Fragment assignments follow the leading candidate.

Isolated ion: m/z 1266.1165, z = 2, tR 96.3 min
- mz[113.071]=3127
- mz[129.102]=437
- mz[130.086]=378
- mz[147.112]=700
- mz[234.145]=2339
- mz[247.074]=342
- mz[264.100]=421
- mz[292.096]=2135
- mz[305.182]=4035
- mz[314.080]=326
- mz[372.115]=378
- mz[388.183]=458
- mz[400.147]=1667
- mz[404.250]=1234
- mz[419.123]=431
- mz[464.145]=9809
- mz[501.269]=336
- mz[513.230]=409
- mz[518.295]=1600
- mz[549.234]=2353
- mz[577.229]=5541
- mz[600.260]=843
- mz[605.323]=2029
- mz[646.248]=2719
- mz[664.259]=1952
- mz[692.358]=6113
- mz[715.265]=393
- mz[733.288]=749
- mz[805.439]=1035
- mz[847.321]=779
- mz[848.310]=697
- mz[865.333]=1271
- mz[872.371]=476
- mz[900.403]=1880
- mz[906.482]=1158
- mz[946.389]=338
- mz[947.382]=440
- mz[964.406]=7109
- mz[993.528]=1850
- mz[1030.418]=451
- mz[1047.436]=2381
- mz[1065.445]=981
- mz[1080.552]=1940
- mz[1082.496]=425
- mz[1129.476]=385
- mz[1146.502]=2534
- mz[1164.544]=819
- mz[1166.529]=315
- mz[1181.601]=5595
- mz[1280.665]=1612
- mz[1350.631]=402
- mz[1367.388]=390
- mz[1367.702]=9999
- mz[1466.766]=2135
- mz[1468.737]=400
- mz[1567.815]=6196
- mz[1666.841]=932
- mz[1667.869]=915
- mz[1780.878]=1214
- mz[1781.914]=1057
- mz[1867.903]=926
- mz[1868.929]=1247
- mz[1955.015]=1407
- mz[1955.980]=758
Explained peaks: y1-H2O at 129.102; y1-NH3 at 130.086; y1 at 147.112; y2 at 234.145; a2 at 264.100; b2 at 292.096; y3 at 305.182; internal SSNV at 388.183; b4-CH4SO at 400.147; y4 at 404.250; b4 at 464.145; y5-NH3 at 501.269; b5-CH4SO at 513.230; y5 at 518.295; a5 at 549.234; b5 at 577.229; b6-CH4SO at 600.260; y6 at 605.323; b6-H2O at 646.248; b6 at 664.259; y7 at 692.358; b7-H2O at 733.288; y8 at 805.439; b8-H2O at 847.321; b8-NH3 at 848.310; b8 at 865.333; b9-CH4SO at 900.403; y9 at 906.482; b9-H2O at 946.389; b9-NH3 at 947.382; b9 at 964.406; y10 at 993.528; b10-H2O at 1047.436; b10 at 1065.445; y11 at 1080.552; b11-H2O at 1146.502; y12 at 1181.601; y13 at 1280.665; b13 at 1350.631; y14 at 1367.702; y15 at 1466.766; y16 at 1567.815; y20 at 1955.015
Matches: {"[+57.0215]-M[+15.9949]SGDLSSNVTVSVTSSTISSNVASK": "35%", "M[+15.9949]SGD[+57.0215]LSSNVTVSVTSSTISSNVASK": "20%"}

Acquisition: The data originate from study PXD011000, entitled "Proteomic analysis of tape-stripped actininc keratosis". The origin of the sample is Homo sapiens. Enzyme used for proteolysis: trypsin. Mass spectrometer: Q Exactive. Fragmentation method: HCD.